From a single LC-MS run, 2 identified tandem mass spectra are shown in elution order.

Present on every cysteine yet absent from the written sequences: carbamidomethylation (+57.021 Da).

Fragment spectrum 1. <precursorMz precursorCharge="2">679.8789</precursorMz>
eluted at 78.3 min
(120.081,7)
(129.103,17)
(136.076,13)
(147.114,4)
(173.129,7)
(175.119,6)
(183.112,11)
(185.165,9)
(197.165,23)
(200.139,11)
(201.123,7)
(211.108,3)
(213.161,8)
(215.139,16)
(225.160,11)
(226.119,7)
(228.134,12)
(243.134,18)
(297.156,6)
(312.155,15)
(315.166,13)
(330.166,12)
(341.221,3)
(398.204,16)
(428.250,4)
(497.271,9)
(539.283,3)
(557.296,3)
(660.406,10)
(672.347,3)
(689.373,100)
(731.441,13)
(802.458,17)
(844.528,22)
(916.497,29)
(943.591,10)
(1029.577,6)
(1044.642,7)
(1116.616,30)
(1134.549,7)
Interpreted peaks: 175.119 (y1), 689.373 (y7), 802.458 (y8), 916.497 (y9), 1029.577 (y10), 1116.616 (y11), 243.134 (b2), 330.166 (b3), 557.296 (b5), 672.347 (y7-NH3), 312.155 (b3-H2O), 539.283 (b5-H2O), 215.139 (a2), 173.129 (int SL-CO), 183.112 (int SL-H2O), 200.139 (int LN-CO), 201.123 (int SL), 228.134 (int LN), 297.156 (int SLN-H2O), 315.166 (int SLN), 341.221 (int LNL), 428.250 (int SLNL), 120.081 (imm F)
Match: IESLNLPGGFGVR (confidence 0.90)
Bonds covered: 6 of 12
Organism: Clostridioides difficile

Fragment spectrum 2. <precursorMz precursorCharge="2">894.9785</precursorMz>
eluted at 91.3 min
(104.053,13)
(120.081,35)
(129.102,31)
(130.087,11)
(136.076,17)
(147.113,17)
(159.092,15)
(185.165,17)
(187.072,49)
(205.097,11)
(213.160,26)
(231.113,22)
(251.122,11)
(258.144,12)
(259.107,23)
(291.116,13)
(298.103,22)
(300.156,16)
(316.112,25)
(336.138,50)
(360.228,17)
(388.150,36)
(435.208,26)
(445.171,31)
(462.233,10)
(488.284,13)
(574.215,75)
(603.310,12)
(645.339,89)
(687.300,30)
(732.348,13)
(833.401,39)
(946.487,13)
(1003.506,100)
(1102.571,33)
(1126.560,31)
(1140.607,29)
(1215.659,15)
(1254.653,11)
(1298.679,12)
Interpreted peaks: 147.113 (y1), 645.339 (y5), 1140.607 (y10), 1298.679 (y12), 213.160 (b2), 360.228 (b3), 129.102 (y1-H2O), 130.087 (y1-NH3), 258.144 (y2-NH3), 185.165 (a2), 300.156 (int DIA), 336.138 (int FMG), 435.208 (int VFMG), 104.053 (imm M), 120.081 (imm F)
Match: IVFMGTPDIAVPCLQK (confidence 0.85)
Bonds covered: 6 of 15
Organism: Clostridioides difficile

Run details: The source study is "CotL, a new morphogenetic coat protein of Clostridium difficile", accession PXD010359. This sample is of Clostridioides difficile 630 origin. Sample conditions: strain: 630; material: spores; extract: total spore proteins, urea 8 M. Digestion enzyme: trypsin. Acquisition: HCD on Q Exactive HF.